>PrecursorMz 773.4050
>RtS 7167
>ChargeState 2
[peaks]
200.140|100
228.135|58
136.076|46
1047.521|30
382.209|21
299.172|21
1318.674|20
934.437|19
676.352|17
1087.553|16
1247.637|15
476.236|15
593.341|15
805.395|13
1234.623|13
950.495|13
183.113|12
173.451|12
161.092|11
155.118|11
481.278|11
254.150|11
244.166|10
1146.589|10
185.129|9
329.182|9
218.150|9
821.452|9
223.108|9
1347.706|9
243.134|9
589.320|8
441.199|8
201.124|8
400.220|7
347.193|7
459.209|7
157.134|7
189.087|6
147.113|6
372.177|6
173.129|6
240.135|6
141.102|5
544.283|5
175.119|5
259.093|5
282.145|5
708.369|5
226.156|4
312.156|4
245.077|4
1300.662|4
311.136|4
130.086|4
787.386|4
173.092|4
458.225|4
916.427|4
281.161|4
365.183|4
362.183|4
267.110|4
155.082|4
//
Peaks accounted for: 147.113 is y1 | 218.150 is y2 | 347.193 is y3 | 476.236 is y4 | 589.320 is y5 | 676.352 is y6 | 805.395 is y7 | 934.437 is y8 | 1047.521 is y9 | 1146.589 is y10 | 1247.637 is y11 | 1318.674 is y12 | 228.135 is b2 | 299.172 is b3 | 400.220 is b4 | 130.086 is y1-17 | 201.124 is y2-17 | 329.182 is y3-18 | 458.225 is y4-18 | 459.209 is y4-17 | 787.386 is y7-18 | 916.427 is y8-18 | 1300.662 is y12-18 | 281.161 is b3-18 | 282.145 is b3-17 | 382.209 is b4-18 | 481.278 is b5-18 | 200.140 is a2 | 155.082 is int. AT-18 | 157.134 is int. IA-28 | 173.092 is int. AT | 185.129 is int. IA | 243.134 is int. LE | 259.093 is int. EE | 372.177 is int. LEE
Sequence: NIATVLEESLEEAK - very strong, 99%
Molecular formula: C66H112N16O26 | Matched intensity: 64% | Bond coverage: 12 of 13 | Protein match: tRNA N6-adenosine threonylcarbamoyltransferase (tsaD, Q8RFX8) | Taxon: Fusobacterium nucleatum | Observed mass: 1544.795 Da

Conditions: Biological source: Fusobacterium nucleatum subsp. nucleatum ATCC 23726. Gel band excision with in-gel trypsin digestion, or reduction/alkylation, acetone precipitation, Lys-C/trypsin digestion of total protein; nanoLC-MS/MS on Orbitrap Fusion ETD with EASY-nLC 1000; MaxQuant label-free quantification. Sample conditions: strain: ATCC 23726; material: cells; genome: NZ_CP028109.1. The peptides result from digestion with trypsin. Instrument: Orbitrap Fusion; fragmentation: HCD.